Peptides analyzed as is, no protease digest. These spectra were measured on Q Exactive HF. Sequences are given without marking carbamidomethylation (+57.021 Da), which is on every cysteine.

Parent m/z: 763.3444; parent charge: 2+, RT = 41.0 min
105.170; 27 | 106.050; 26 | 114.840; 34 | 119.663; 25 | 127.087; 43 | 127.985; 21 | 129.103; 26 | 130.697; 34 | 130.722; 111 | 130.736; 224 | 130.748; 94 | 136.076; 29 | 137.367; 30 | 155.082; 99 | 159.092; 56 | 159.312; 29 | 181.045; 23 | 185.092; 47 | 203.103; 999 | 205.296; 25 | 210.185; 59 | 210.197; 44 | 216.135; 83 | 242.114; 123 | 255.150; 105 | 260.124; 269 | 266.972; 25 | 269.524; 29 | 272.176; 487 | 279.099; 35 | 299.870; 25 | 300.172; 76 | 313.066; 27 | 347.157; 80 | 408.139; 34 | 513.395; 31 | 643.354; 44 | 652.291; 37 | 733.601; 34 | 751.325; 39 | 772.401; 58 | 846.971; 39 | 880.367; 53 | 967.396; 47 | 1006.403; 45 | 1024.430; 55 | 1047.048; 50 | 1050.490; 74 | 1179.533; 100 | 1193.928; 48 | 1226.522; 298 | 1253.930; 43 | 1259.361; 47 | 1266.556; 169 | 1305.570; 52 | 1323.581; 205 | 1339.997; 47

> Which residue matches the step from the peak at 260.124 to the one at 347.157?
Measured gap 87.033 versus residue mass 87.032: a match to serine (S).

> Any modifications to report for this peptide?
No modification to report.

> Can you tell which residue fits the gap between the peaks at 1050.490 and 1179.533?
A gap of 129.043 fits glutamate (E), residue mass 129.043.

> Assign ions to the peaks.
y1 (106.050); internal GP-28 (127.087); Imm-Y (136.076); internal GP (155.082); Imm-W (159.092); y2-18 (185.092); y2 (203.103); internal SK (216.135); y3-18 (242.114); y3 (260.124); a2 (272.176); internal YD (279.099); b2 (300.172); y4 (347.157); internal EYD (408.139); b5 (643.354); b6 (772.401); b8 (1050.490); b9 (1179.533); y11 (1226.522); b10 (1266.556); b11-18 (1305.570); b11 (1323.581)

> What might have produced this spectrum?
WISKQEYDESGPS
Chance of being right: 0.99
Lower-ranked matches: -

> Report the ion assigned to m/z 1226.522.
Ion y11 is the peak at m/z 1226.522: the last 11 residues (SKQEYDESGPS), charge 1+.

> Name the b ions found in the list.
b2, b5, b6, b8, b9, b10 and b11.

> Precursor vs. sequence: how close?
The theoretical value, m/z 763.3439, yields a relative error of +0.7 ppm.